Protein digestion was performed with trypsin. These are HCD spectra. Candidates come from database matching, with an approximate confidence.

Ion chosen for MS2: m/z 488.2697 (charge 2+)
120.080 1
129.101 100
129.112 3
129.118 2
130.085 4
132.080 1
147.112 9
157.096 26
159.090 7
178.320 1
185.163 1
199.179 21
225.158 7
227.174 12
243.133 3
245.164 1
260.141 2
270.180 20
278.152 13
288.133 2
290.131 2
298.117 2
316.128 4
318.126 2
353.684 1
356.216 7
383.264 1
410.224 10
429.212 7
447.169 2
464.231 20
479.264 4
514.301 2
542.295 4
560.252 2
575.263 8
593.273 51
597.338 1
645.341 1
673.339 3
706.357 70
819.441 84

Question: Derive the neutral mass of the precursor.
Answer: Mass (neutral) 974.525 Da, computed as (m/z − 1.00728) × 2.

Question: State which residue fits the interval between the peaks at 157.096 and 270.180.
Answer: The peaks are 113.084 apart, matching leucine or isoleucine (L/I) with residue mass 113.084.

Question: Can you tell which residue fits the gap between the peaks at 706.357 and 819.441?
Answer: Measured gap 113.084 versus residue mass 113.084: a match to leucine or isoleucine (L/I).

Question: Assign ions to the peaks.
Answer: y1 147.112, y2 278.152, y3 464.231, y4 593.273, y5 706.357, y5^2 353.684, y6 819.441, y6^2 410.224, b2 157.096, b3 270.180, b4 383.264, y1-NH3 130.085, y2-H2O 260.141, y4-H2O 575.263, y4-H2O^2 288.133, a2 129.101, p-H2O^2 479.264, int(LL-CO) 199.179, int(LL) 227.174, int(LE) 243.133, int(WM-CO) 290.131, int(EW-H2O) 298.117, int(EW) 316.128, int(WM) 318.126, int(LLE) 356.216, int(LEW) 429.212, int(EWM) 447.169, int(LLEW) 542.295, int(LEWM) 560.252, Imm-W 159.090

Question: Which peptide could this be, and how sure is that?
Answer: GVLLEWMK [0.99]

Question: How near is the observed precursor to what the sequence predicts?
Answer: Error in ppm: -1.1 (calculated m/z 488.2702).